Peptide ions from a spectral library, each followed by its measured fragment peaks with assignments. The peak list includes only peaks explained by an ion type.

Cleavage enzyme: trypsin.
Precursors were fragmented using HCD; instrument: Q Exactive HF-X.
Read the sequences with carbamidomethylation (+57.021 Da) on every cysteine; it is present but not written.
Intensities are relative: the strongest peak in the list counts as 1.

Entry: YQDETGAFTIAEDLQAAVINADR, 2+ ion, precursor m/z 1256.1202
136.078|0.216 [immonium Y]
175.122|0.290 [y1]
244.095|0.081 [int QD]
245.081|0.055 [int DE]
290.151|0.064 [y2]
292.134|0.385 [b2]
346.129|0.095 [int DET]
361.190|0.121 [y3]
373.138|0.069 [int QDE]
407.163|0.192 [b3]
474.191|0.149 [int QDET]
475.233|0.518 [y4]
536.206|0.096 [b4]
588.320|0.607 [y5]
619.246|0.092 [b5-H2O]
637.250|0.107 [b5]
687.389|0.360 [y6]
737.316|0.064 [a7]
747.294|0.076 [b7-H2O]
758.429|0.417 [y7]
765.321|0.147 [b7]
829.464|0.400 [y8]
894.378|0.109 [b8-H2O]
912.380|0.127 [b8]
957.524|0.266 [y9]
995.430|0.109 [b9-H2O]
1013.435|0.077 [b9]
1070.598|0.243 [y10]
1108.494|0.087 [b10-H2O]
1185.641|0.270 [y11]
1314.683|0.369 [y12]
1385.719|1.000 [y13]
1498.803|0.274 [y14]
1599.848|0.373 [y15]
1746.926|0.278 [y16]
Assignment confidence: 99%

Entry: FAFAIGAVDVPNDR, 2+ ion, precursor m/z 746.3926
120.083|0.617 [immonium F]
175.121|0.369 [y1]
191.120|0.141 [a2]
219.116|0.367 [b2]
228.137|0.089 [int GAV]
242.154|0.147 [int AIG]
290.153|0.170 [y2]
332.201|0.087 [int FAI]
366.186|0.514 [b3]
403.238|0.113 [int AFAI]
409.231|0.097 [a4]
437.225|0.372 [b4]
484.217|0.102 [y4-NH3]
501.247|0.377 [y4]
600.318|0.516 [y5]
715.346|0.268 [y6]
814.417|0.198 [y7]
885.453|0.167 [y8]
942.477|1.000 [y9]
1055.565|0.287 [y10]
1126.596|0.177 [y11]
Assignment confidence: 99%